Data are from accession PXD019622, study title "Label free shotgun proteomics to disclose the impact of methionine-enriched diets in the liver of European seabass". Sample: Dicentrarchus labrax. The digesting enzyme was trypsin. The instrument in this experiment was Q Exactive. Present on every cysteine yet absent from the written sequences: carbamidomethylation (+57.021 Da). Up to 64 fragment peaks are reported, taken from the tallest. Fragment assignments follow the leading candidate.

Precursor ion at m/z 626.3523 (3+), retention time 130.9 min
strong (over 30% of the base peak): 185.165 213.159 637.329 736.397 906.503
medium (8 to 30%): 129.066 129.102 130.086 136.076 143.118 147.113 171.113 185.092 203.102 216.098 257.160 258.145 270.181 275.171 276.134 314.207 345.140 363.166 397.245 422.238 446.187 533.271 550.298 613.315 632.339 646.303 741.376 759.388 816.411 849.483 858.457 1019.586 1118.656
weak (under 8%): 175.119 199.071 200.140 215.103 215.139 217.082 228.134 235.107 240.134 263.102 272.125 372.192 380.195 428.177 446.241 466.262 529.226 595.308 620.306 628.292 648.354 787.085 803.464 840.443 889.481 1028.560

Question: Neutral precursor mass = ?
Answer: 1876.035 Da, found by subtracting 1.00728 from the m/z and multiplying the difference by 3.

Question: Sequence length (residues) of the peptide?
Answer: 17 residues in total.

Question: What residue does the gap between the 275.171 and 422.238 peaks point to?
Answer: The interval measures 147.067 and matches phenylalanine (F), residue mass 147.068.

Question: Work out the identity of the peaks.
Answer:
y1+: 147.113
y2+: 275.171
y3+: 422.238
y4+: 550.298
y5+: 637.329
y6+: 736.397
y7+: 849.483
y8+: 906.503
y9+: 1019.586
y10+: 1118.656
y16++: 889.481
b2+: 213.159
b3+: 314.207
b7+: 759.388
b8+: 858.457
b10+: 1028.560
y1-H2O+: 129.102
y1-NH3+: 130.086
y2-H2O+: 257.160
y2-NH3+: 258.145
y4-NH3+: 533.271
y5-NH3+: 620.306
b4-H2O+: 397.245
b6-H2O+: 613.315
b7-H2O+: 741.376
b8-H2O+: 840.443
a2+: 185.165
internal LG-CO: 143.118
internal LG: 171.113
internal TT-H2O: 185.092
internal SE-H2O: 199.071
internal QV-CO: 200.140
internal TT: 203.102
internal IT: 215.139
internal SQ: 216.098
internal SE: 217.082
internal QV: 228.134
internal VLG: 270.181
internal QF: 276.134
internal SEQ: 345.140
internal SQF: 363.166
internal TSEQ: 446.187

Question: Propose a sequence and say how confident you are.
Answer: VITTSEQVLGLVSQFQK
Posterior probability: 0.99

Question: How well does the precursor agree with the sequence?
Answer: m/z calculated: 626.3508. Resulting error: +2.4 ppm.